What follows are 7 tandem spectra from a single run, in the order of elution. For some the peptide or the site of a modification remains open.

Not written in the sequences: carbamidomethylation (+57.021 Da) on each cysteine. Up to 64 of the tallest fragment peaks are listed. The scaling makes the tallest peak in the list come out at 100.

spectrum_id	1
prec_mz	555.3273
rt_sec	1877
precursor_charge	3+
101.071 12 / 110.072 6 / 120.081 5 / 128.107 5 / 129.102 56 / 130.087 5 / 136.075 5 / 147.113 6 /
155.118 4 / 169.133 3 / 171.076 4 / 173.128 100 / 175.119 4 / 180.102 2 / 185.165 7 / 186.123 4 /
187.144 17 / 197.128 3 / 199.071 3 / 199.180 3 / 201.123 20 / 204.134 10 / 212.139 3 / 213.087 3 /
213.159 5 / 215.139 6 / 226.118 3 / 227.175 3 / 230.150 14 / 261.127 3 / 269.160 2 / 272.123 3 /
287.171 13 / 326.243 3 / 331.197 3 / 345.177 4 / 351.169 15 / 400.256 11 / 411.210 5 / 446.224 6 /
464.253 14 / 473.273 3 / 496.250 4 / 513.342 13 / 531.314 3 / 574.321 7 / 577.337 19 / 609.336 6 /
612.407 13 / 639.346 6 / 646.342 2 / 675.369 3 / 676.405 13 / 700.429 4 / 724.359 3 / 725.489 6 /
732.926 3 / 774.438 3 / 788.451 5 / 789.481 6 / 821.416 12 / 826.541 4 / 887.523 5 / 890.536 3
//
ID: TVTKTDKTLVLLM[+15.9949]GK, very strong, 99%
Annotation:
m/z 129.102: y1-H2O
m/z 130.087: y1-NH3
m/z 147.113: y1
m/z 173.128: a2
m/z 185.165: internal LV-CO
m/z 186.123: y2-H2O
m/z 187.144: internal TL-CO
m/z 197.128: internal TL-H2O
m/z 199.180: internal LL-CO
m/z 201.123: b2
m/z 204.134: y2
m/z 212.139: internal TK-H2O
m/z 213.159: internal LV
m/z 215.139: internal TL
m/z 227.175: internal LL
m/z 230.150: internal TK
m/z 261.127: internal LM[+15.9949]
m/z 287.171: y3-CH4SO
m/z 326.243: internal LVL
m/z 331.197: internal TKT
m/z 345.177: internal KTD
m/z 351.169: y3
m/z 400.256: y4-CH4SO
m/z 446.224: internal TKTD
m/z 464.253: y4
m/z 473.273: internal KTDK
m/z 513.342: y5-CH4SO
m/z 531.314: b5
m/z 577.337: y5
m/z 612.407: y6-CH4SO
m/z 646.342: b6
m/z 676.405: y6
m/z 725.489: y7-CH4SO
m/z 774.438: b7
m/z 826.541: y8-CH4SO
m/z 890.536: y8

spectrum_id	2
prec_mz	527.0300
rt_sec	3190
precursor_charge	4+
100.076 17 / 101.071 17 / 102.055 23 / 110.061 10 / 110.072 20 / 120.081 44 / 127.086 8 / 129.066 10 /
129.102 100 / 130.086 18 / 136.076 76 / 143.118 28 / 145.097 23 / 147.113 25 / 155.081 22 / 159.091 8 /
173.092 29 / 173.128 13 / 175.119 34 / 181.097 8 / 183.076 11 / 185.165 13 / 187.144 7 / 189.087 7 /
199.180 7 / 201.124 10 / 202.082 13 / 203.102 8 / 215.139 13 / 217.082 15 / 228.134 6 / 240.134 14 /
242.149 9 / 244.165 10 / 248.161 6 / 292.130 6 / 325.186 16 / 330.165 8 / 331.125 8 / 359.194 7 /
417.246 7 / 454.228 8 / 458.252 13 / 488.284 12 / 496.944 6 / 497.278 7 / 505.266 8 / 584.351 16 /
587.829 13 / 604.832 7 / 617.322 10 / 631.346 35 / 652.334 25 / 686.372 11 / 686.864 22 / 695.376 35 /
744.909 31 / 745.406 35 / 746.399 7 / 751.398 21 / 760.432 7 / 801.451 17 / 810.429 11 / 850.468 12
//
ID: ATNSELVQSGKSEISELRR at M+1, strong, 85%
Annotation:
m/z 101.071: immonium Q
m/z 102.055: immonium E
m/z 145.097: a2
m/z 155.081: b2-H2O
m/z 173.092: b2
m/z 175.119: y1
m/z 330.165: internal SEL
m/z 331.125: internal NSE
m/z 496.944: y13+++
m/z 497.278: y13+++ isotope
m/z 587.829: y10++
m/z 631.346: y11++
m/z 686.372: y12-H2O++
m/z 686.864: y12-NH3++
m/z 695.376: y12++
m/z 744.909: y13++
m/z 745.406: y13++ isotope
m/z 801.451: y14++

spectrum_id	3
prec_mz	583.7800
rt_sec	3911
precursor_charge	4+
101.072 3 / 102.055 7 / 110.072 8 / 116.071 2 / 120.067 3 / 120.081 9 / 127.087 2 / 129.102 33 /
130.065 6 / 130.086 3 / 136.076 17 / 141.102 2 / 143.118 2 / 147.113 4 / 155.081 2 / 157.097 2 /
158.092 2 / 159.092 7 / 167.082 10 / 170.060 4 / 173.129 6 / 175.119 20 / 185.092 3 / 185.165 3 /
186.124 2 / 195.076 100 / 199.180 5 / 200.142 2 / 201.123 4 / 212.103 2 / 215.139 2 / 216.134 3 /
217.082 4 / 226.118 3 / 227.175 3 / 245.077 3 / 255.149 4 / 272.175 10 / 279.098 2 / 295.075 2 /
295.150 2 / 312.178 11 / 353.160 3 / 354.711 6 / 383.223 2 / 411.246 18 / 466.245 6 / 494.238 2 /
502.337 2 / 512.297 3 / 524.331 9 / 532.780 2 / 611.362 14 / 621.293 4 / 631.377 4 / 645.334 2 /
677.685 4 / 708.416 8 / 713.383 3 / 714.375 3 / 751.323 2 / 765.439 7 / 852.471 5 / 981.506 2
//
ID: [+42.0106]-QMWISKQEYDESGPSIVHR, very strong, 99%
Annotation:
m/z 101.072: immonium Q
m/z 102.055: immonium E
m/z 110.072: immonium H
m/z 136.076: immonium Y
m/z 158.092: y1-NH3
m/z 159.092: immonium W
m/z 175.119: y1
m/z 295.150: y2-NH3
m/z 312.178: y2
m/z 354.711: y6++
m/z 383.223: y7++
m/z 411.246: y3
m/z 524.331: y4
m/z 611.362: y5
m/z 708.416: y6
m/z 765.439: y7
m/z 852.471: y8
m/z 981.506: y9

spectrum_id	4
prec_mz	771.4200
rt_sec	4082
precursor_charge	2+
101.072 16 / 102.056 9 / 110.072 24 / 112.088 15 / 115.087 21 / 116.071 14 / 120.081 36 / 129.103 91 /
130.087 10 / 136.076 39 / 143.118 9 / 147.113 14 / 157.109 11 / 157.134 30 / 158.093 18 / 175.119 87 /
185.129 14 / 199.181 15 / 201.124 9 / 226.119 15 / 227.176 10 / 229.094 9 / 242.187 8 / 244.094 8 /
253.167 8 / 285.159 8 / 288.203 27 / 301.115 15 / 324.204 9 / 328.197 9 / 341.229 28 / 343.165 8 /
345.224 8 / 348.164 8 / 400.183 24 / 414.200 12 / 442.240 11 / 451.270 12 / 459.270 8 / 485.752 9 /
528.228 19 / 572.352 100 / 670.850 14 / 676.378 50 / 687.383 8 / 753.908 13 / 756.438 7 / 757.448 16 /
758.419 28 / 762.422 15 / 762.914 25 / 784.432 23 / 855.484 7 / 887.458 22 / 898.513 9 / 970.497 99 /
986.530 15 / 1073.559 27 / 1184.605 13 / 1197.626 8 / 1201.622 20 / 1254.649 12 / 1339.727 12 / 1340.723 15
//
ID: ALRQSVEADINGLR, very strong, 99%
Annotation:
m/z 101.072: immonium Q
m/z 102.056: immonium E
m/z 112.088: immonium R-NH3
m/z 157.109: y1-H2O
m/z 157.134: a2
m/z 158.093: y1-NH3
m/z 175.119: y1
m/z 185.129: b2
m/z 285.159: internal ING
m/z 288.203: y2
m/z 324.204: b3-NH3
m/z 328.197: y3-NH3
m/z 341.229: b3
m/z 343.165: internal DIN
m/z 345.224: y3
m/z 400.183: internal DING
m/z 414.200: internal ADIN
m/z 442.240: y4-NH3
m/z 459.270: y4
m/z 485.752: b9++
m/z 572.352: y5
m/z 670.850: y12-NH3++
m/z 687.383: y6
m/z 756.438: a7
m/z 758.419: y7
m/z 762.422: precursor-H2O++
m/z 762.914: precursor-NH3++
m/z 784.432: b7
m/z 887.458: y8
m/z 970.497: b9
m/z 986.530: y9
m/z 1073.559: y10
m/z 1184.605: y11-NH3
m/z 1197.626: b11
m/z 1201.622: y11
m/z 1254.649: b12

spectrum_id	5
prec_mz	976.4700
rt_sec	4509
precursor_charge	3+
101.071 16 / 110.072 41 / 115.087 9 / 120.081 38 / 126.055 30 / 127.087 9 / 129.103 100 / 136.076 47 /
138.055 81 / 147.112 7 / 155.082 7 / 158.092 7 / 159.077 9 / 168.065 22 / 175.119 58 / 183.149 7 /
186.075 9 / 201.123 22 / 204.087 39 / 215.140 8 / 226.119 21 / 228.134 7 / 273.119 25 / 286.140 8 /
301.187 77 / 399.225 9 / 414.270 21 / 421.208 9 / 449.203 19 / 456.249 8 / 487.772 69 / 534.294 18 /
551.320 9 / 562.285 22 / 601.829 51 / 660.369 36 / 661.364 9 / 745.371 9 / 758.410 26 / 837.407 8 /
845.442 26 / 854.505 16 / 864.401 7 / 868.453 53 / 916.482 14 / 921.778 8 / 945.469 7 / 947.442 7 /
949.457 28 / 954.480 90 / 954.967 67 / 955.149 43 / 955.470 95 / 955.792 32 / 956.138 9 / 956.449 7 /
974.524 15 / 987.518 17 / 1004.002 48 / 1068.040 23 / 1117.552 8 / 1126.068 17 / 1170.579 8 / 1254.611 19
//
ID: TGNM[+15.9949]GSNDKVGDFVATDLDTGRPSTTVR, strong, 90%
Annotation:
m/z 120.081: immonium F
m/z 158.092: y1-NH3
m/z 159.077: b2
m/z 175.119: y1
m/z 273.119: b3
m/z 286.140: internal PST
m/z 487.772: y9++
m/z 601.829: y11++
m/z 660.369: y6
m/z 868.453: y16++
m/z 945.469: y18-H2O++
m/z 954.480: y18++
m/z 956.449: b10-CH4SO
m/z 974.524: y9
m/z 1004.002: y19++
m/z 1254.611: y24++

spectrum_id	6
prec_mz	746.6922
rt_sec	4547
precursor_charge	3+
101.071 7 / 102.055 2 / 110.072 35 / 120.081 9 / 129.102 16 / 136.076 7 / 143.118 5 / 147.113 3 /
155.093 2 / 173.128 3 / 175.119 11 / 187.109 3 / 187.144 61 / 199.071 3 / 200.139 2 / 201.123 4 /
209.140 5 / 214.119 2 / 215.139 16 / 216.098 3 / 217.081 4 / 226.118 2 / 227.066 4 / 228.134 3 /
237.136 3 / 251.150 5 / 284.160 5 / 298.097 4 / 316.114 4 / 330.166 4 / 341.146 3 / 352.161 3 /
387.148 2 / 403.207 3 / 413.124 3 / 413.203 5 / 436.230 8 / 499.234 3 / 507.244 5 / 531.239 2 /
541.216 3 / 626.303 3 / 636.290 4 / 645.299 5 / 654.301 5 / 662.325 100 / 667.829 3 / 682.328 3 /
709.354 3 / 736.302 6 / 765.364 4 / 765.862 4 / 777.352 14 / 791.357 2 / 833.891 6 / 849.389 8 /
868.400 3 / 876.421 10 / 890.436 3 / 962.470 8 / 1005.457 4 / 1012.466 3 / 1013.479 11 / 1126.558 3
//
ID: Q[+0.9840]LSELHCDKLHVDPENFR, very strong, 98%
Annotation:
m/z 102.055: a1
m/z 110.072: immonium H
m/z 120.081: immonium F
m/z 173.128: internal LS-CO
m/z 175.119: y1
m/z 199.071: internal SE-H2O
m/z 201.123: internal LS
m/z 209.140: internal HV-CO
m/z 215.139: a2
m/z 217.081: internal SE
m/z 237.136: internal HV
m/z 251.150: internal LH
m/z 298.097: internal HC
m/z 330.166: b3
m/z 341.146: internal PEN
m/z 352.161: internal HVD
m/z 413.124: internal HCD
m/z 436.230: y3
m/z 507.244: y8++
m/z 541.216: internal HCDK
m/z 645.299: y5-NH3
m/z 662.325: y5
m/z 709.354: b6
m/z 765.364: y12++
m/z 765.862: y12++ isotope
m/z 777.352: y6
m/z 833.891: y13++
m/z 876.421: y7
m/z 890.436: y14++
m/z 1013.479: y8
m/z 1126.558: y9

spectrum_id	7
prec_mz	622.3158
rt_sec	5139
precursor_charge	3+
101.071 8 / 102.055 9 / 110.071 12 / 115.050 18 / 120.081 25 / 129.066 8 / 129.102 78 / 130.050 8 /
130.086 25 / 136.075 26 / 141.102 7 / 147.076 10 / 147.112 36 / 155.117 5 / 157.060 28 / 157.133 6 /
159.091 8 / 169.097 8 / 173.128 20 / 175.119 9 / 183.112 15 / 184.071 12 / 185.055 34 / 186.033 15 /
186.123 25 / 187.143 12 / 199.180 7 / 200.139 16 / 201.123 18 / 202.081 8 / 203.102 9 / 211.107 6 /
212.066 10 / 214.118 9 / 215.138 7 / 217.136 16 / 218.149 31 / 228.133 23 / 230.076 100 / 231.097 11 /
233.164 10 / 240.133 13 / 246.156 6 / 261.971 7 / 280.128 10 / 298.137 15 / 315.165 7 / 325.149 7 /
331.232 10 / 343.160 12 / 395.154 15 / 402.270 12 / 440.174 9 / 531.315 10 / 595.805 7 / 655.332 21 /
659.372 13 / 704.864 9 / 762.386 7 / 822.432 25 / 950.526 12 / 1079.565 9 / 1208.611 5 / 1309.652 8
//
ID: NN[+0.9840]LNVTEEKYQEALAK, moderate, 75%; N[+0.9840]NLNVTEEKYQEALAK, very weak, 25%
Too few site-determining ions to place the modification firmly.
Annotation, assuming the first:
m/z 101.071: immonium Q
m/z 102.055: immonium E
m/z 129.102: y1-H2O
m/z 130.086: y1-NH3
m/z 136.075: immonium Y
m/z 147.112: y1
m/z 186.123: internal NV-CO
m/z 200.139: y2-H2O
m/z 201.123: y2-NH3
m/z 202.081: a2
m/z 203.102: internal TE-CO
m/z 212.066: b2-H2O
m/z 214.118: internal NV
m/z 218.149: y2
m/z 228.133: internal LN
m/z 230.076: b2
m/z 231.097: internal TE
m/z 315.165: a3
m/z 325.149: b3-H2O
m/z 331.232: y3
m/z 343.160: b3
m/z 402.270: y4
m/z 440.174: b4-NH3
m/z 531.315: y5
m/z 595.805: y10-H2O++
m/z 655.332: y11++
m/z 659.372: y6
m/z 704.864: y12++
m/z 822.432: y7
m/z 950.526: y8
m/z 1079.565: y9
m/z 1208.611: y10
m/z 1309.652: y11

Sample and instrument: Sample origin: Homo sapiens. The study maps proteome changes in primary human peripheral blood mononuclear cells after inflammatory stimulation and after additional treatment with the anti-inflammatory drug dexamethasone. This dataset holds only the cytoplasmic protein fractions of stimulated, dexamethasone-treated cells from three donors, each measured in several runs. Sample details: material: peripheral blood mononuclear cells; treatment: inflammatory stimulation plus dexamethasone; extract: cytoplasmic proteins. Ion dissociation was performed by HCD.